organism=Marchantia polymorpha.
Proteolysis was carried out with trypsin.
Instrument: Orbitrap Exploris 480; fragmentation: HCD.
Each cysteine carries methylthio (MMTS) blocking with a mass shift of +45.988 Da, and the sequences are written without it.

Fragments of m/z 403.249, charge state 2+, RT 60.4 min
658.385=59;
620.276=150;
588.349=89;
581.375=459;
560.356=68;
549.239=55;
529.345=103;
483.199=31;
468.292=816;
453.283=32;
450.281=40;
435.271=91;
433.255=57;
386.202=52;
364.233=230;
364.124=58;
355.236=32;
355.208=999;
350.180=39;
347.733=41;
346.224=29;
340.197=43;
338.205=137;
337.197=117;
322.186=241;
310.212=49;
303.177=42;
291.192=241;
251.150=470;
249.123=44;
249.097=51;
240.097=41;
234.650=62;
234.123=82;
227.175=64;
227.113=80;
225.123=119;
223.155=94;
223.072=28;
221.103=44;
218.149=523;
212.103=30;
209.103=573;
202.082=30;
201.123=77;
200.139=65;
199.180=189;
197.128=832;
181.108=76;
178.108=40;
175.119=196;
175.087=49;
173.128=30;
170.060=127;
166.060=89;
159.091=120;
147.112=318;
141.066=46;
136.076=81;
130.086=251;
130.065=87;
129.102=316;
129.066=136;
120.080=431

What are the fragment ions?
{"147.112": "y1 +K", "218.149": "y2 +A", "355.208": "y3 +H", "468.292": "y4 +L", "234.650": "y4(2+)", "581.375": "y5 +L", "291.192": "y5(2+)", "347.733": "y6(2+) +L", "225.123": "b2 +[-17.0265]-QL", "338.205": "b3 +L", "588.349": "b5 +LH", "129.102": "y1-H2O", "130.086": "y1-NH3", "200.139": "y2-H2O", "201.123": "y2-NH3", "337.197": "y3-H2O", "450.281": "y4-H2O", "197.128": "a2", "310.212": "a3", "560.356": "a5", "181.108": "HA-CO internal", "199.180": "LL-CO internal", "209.103": "HA internal", "223.155": "LH-CO internal", "227.175": "LL internal", "251.150": "LH internal", "322.186": "LHA internal", "364.233": "LLH internal", "435.271": "LLHA internal"}

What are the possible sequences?
[-17.0265]-QLLLHAK
Probability correct: 99%

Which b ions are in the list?
b2, b3 and b5.

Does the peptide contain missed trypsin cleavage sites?
No, none.

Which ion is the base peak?
m/z 355.208 is labelled y3, which refers to the last 3 residues (HAK), charge 1+.

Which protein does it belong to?
Uncharacterized protein (AXG93_2727s1350, A0A176VBT1), residues 13 to 19.